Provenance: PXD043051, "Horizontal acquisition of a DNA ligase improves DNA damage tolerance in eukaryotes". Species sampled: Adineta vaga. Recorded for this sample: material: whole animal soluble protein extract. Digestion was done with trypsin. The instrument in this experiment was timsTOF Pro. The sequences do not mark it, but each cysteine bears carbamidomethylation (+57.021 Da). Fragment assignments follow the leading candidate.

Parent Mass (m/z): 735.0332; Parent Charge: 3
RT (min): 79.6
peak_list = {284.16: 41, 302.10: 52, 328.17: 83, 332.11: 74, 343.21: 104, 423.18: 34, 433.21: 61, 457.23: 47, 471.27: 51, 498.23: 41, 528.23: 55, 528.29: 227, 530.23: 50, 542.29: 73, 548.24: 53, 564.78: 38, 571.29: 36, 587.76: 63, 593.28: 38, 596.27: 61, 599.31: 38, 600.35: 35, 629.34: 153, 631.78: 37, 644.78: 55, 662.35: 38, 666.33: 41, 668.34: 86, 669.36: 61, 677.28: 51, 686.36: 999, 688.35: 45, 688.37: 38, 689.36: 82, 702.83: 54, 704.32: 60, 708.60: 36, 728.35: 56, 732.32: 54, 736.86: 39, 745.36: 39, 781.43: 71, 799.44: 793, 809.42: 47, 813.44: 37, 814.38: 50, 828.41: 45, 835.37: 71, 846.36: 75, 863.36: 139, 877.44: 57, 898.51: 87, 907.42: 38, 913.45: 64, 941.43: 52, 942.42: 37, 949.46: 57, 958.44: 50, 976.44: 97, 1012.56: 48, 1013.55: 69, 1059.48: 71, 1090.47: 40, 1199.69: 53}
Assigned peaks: 343.21 [y3] | 471.27 [y4] | 528.29 [y5] | 629.34 [y6] | 686.36 [y7] | 799.44 [y8] | 898.51 [y9] | 1012.56 [y10] | 433.21 [b4] | 548.24 [b5] | 677.28 [b6] | 863.36 [b7] | 976.44 [b8] | 668.34 [y7-H2O] | 781.43 [y8-H2O] | 662.35 [y13-NH3++] | 328.17 [b3-H2O] | 530.23 [b5-H2O] | 958.44 [b8-H2O] | 332.11 [internal SDE]
Rank 1: MTLSDEWLNTNVLGTGQPAR - 0.99
Modified residues: none | Molecular formula: C94H151N27O32S | Calculated mass: 2202.0739 Da | Explained intensity: 60% | Backbone bonds with an ion: 13 of 19 | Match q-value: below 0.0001 | Source protein: Sodefrin repeats A (B3G3Z6) | Location: 1175-1194 | Measured neutral mass: 2202.078 Da | Order not shown by the fragments: M1-S4, N9-T10, P18-R20